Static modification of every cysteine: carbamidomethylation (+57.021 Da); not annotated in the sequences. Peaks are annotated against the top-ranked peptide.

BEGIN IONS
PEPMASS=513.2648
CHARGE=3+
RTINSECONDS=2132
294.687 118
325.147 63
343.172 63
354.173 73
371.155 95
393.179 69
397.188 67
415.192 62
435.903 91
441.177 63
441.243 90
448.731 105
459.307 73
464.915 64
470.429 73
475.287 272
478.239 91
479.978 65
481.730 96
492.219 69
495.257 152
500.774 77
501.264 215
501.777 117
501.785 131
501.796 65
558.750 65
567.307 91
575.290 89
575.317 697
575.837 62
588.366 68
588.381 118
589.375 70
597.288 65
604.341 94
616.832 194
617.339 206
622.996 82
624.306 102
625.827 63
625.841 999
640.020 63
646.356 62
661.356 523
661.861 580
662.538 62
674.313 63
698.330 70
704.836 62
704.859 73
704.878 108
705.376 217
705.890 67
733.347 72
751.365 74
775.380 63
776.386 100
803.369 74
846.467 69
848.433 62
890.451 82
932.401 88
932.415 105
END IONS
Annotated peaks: y4 = 475.287; y5 = 588.366; y5++ = 294.687; y7 = 846.467; y8++ = 501.785; y9++ = 575.317; y10++ = 625.841; y11++ = 661.356; y11+++ = 441.243; y12++ = 704.878; y10-H2O++ = 616.832; y10-NH3++ = 617.339; b4-H2O = 371.155; b6-H2O = 674.313; b7-H2O = 803.369; b8-H2O = 932.415; int REE = 415.192; y11++ iso1 = 661.861
Likeliest peptide: ESATFREEISQIK
Estimated probability: 0.99
Competing matches: nothing close
Chemical formula: C66H108N18O24
Calculated monoisotopic mass: 1536.7784 Da
Backbone bonds with an ion: 8 of 12
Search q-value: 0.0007
From protein: Transcription regulator TrmB N-terminal domain-containing protein (NEF87_001274, A0ABY6HQY6)
Order not shown by the fragments: S10-K13

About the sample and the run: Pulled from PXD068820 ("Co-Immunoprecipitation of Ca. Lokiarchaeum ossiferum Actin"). Species of origin: Candidatus Lokiarchaeum ossiferum. Sample conditions: material: formaldehyde-crosslinked cell lysate; treatment: anti-Lokiactin antibody pull-down; extract: immunoprecipitation, on-bead digest. The protease here was trypsin. Acquisition instrument: timsTOF HT.